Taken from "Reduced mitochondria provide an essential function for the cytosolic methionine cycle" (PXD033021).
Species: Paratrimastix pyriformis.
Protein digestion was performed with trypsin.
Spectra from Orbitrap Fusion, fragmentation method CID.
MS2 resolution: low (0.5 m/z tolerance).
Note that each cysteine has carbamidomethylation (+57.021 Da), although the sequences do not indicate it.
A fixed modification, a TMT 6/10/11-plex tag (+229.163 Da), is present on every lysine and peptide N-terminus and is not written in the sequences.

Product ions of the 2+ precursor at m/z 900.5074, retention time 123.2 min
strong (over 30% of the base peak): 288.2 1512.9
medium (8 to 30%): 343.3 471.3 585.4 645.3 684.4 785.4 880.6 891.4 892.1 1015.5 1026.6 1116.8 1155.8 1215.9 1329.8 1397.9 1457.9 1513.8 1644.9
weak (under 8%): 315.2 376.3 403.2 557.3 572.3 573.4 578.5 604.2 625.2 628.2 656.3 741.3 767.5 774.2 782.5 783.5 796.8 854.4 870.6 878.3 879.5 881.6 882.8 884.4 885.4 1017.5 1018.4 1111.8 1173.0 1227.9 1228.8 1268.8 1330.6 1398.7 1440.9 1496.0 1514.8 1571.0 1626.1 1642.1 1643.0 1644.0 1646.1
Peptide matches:
1. LQNVTIQEIEDIR, probability 0.99
Modified residues: only the fixed ones
Monoisotopic mass: 1798.9992 Da
Error: +0.6 ppm
Cleavages seen: 11 of 12
Organism: Paratrimastix pyriformis
Ion assignments:
y2+: 288.2
a1+: 315.2
b1+: 343.3
y3+: 403.2
b2+: 471.3
b3+: 585.4
y5-NH3+: 628.2
y5+: 645.3
b4+: 684.4
b5-H2O+: 767.5
b5+: 785.4
a6+: 870.6
b6-H2O+: 880.6
y7-H2O+: 884.4
y7-NH3+: 885.4
precursor-H2O++: 891.4
y8+: 1015.5
b7+: 1026.6
y9+: 1116.8
b8+: 1155.8
y10+: 1215.9
b9+: 1268.8
y11+: 1329.8
y11+ isotope: 1330.6
b10+: 1397.9
b10+ isotope: 1398.7
y12-NH3+: 1440.9
y12+: 1457.9
b11-NH3+: 1496.0
b11+: 1512.9
b11+ isotope: 1513.8
b12+: 1626.1